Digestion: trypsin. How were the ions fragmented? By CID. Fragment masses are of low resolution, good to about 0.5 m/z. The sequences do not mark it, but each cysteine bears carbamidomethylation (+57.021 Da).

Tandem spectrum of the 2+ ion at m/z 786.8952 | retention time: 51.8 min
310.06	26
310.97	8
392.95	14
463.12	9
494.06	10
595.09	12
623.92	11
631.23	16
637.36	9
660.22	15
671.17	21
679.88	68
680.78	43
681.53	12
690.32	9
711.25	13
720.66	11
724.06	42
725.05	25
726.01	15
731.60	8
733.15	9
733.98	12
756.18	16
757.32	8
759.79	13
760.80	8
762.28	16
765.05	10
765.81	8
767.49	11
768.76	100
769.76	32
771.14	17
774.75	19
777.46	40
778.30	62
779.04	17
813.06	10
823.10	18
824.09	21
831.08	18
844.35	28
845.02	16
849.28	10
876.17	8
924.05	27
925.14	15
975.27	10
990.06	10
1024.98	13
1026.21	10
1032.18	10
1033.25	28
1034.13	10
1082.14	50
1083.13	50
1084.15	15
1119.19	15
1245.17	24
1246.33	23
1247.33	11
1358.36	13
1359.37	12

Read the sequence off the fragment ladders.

Precursor record: m/z 786.8952 | charge 2+ | neutral mass 1571.776 Da.

y ions: C-terminus first, starting mass water plus a proton (19.018):
y(n) 392.95: +373.93 = a gap (residues unknown)
y(n) 494.06: +101.11 = T
y(n) 595.09: +101.03 = T
y(n) 724.06: +128.97 = E
y(n) 823.10: +99.04 = V
y(n) 924.05: +100.95 = T
y(n) 1024.98: +100.93 = T
y(n) 1082.14: +57.16 = G
y(n) 1245.17: +163.03 = Y
y(n) 1358.36: +113.19 = L/I
The last y ion falls 214.42 short of MH+, which corresponds to a gap that may be D + V, or L/I + T (this step gives no order)

So far the sequence reads [gap 214.42]LYGTTVETT[gap 373.93], with masses in place of the unread parts. Leu and Ile weigh the same, so both are written L.

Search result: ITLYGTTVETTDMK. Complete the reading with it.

The gap of 214.42 is IT, calculated 214.132.
The gap of 373.93 is DMK, calculated 374.162.
Peptide mass: 1571.775 Da (calculated).

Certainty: confident
Ion assignments: 310.06 -> b3-H2O; 392.95 -> y3; 463.12 -> a4 or y8²⁺; 494.06 -> y4; 595.09 -> y5; 679.88 -> y12²⁺; 724.06 -> y6; 725.05 -> y6+i; 777.46 -> parent-H2O²⁺; 823.10 -> y7; 831.08 -> b8-H2O; 849.28 -> b8; 924.05 -> y8; 925.14 -> y8+i; 1024.98 -> y9; 1082.14 -> y10; 1245.17 -> y11; 1246.33 -> y11+i; 1358.36 -> y12; 1359.37 -> y12+i